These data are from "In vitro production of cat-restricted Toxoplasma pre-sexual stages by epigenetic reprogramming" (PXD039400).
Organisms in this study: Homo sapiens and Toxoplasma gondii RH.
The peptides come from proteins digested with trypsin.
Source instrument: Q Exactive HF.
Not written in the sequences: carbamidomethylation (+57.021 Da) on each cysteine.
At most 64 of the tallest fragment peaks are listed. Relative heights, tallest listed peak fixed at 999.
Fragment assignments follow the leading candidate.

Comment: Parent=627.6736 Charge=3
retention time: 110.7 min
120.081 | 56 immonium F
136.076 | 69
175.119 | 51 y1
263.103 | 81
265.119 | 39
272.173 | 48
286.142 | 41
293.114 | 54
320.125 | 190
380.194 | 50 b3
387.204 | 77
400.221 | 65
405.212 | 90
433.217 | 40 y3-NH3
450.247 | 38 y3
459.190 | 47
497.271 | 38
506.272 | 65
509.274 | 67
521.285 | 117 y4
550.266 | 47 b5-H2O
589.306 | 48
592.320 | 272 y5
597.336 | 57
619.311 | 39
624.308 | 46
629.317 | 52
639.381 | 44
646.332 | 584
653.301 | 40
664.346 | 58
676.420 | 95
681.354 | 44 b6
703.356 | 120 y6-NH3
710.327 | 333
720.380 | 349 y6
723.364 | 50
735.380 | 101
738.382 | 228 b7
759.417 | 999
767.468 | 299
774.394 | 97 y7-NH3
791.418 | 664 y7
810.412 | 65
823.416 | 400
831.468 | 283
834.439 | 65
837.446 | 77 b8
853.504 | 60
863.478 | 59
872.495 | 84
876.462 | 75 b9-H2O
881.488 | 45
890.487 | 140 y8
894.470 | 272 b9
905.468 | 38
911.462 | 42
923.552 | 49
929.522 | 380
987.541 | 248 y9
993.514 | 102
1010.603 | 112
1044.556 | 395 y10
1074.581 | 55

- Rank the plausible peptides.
  LHETSLGVGPVAQAAFQR
Chance of being right: 99%
Further peaks fit a co-eluting peptide: FDGILGM(ox)AYPR/2 at m/z 628.31, with b2 263.103, y2 272.173, b3 320.125, y4 506.272, y6 710.327, y7 823.416